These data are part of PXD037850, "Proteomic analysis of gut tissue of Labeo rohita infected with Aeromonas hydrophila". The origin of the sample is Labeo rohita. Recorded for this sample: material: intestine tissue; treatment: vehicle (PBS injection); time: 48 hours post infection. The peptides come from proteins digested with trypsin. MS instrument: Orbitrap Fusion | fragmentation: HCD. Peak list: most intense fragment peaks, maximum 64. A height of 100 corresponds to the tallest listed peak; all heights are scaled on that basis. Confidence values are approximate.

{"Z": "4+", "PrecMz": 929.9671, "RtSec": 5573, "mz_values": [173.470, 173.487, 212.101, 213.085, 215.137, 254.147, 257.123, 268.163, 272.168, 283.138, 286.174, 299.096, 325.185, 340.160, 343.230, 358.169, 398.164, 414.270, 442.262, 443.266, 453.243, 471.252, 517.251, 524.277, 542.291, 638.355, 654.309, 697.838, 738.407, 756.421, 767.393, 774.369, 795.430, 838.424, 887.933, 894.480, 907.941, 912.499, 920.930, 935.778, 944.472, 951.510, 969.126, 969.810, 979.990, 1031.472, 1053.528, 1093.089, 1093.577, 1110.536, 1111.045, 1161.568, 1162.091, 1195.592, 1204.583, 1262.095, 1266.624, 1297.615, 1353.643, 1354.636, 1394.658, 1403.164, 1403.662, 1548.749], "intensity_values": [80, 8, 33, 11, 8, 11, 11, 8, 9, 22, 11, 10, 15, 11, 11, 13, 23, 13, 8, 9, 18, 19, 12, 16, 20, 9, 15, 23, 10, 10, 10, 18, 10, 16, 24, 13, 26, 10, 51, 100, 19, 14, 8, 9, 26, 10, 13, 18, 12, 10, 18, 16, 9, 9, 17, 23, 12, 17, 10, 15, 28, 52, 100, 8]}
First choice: AGQTLALTGVPNADSTNFAINIGHSAEDIALHMNPR
Assignment confidence: 0.99
Not ruled out: none
Chemical formula: C159H254N48O53S
Explained intensity: 70%
Backbone bonds with an ion: 25 of 35
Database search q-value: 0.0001
Order not fixed by the main ion series: A1-Q3, L7-T8, G9-V10, S15-T16, N21-I22, G23-H24, E27-D28, M33-N34, P35-R36
Assignments:
y26++ 13C 1403.662
y26+++ 935.778
y26++ 1403.164
int PN 212.101
y26-NH3++ 1394.658
y18++ 979.990
y16++ 887.933
int PNAD 398.164
y23++ 1262.095
int PNA 283.138
b6+ 542.291
b5+ 471.252
y17++ 944.472
y20++ 13C 1111.045
b5-H2O+ 453.243
y14++ 774.369
y24++ 1297.615
y22++ 1204.583
y7+ 838.424
b6-H2O+ 524.277
y5+ 654.309
y25++ 1354.636
y8+ 951.510
y19++ 1053.528
b4+ 358.169
y11+ 1266.624
y4+ 517.251
int TLA 286.174
b3+ 257.123
int GVP 254.147
b4-H2O+ 340.160
b10+ 912.499
y20++ 1110.536
b8+ 756.421
b8-H2O+ 738.407
b9-H2O+ 795.430
y6+ 767.393
y12+ 1353.643
y10+ 1195.592
b7-NH3+ 638.355
y2+ 272.168
int TLA-H2O 268.163
int TL 215.137